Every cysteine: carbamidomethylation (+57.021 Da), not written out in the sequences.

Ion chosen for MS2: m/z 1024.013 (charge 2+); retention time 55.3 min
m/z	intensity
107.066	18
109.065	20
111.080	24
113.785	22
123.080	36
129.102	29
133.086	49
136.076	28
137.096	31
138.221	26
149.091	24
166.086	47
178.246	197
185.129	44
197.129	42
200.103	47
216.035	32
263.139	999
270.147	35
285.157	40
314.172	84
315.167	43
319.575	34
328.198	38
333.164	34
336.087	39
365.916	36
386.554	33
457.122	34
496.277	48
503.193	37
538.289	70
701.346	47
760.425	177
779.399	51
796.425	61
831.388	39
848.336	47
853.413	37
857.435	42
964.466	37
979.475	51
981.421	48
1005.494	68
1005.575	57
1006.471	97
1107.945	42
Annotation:
263.139,y2
314.172,b3
796.425,b8-H2O
166.086,y1
701.346,b7
200.103,int(AQ)
185.129,b2
315.167,int(NSI)
197.129,int(VP)
285.157,int(QGV)
503.193,int(DQCV)
Possible sequences:
#1 LAEVSNSIIDQCVAQGVPF [85%]
Elemental formula: C89H143N23O30S | Theoretical neutral mass: 2046.0092 Da | Bonds covered: 5 of 18 | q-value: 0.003 | Order not fixed by the main ion series: L1-A2, V4-S7, I8-V17

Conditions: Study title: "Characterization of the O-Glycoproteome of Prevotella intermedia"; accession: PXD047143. The sample material stems from Prevotella intermedia ATCC 25611 = DSM 20706. Protein digestion was performed with trypsin. Mass spectrometer used: Orbitrap Fusion Lumos.